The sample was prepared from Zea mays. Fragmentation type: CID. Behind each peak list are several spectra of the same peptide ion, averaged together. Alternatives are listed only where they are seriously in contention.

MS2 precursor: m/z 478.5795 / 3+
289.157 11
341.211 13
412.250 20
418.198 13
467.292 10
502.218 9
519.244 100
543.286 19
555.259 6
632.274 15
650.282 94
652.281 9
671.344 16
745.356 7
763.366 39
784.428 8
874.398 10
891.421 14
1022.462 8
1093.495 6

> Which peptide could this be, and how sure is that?
1) VLQAMQLMTENR | 99%

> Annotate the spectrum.
289.157 is y2; 341.211 is b3; 412.250 is b4; 418.198 is y3; 502.218 is y4-NH3; 519.244 is y4; 543.286 is b5; 632.274 is y5-H2O; 650.282 is y5; 671.344 is b6; 745.356 is y6-H2O; 763.366 is y6; 784.428 is b7; 874.398 is y7-NH3; 891.421 is y7; 1022.462 is y8; 1093.495 is y9

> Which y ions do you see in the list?
y2, y3, y4, y5, y6, y7, y8 and y9.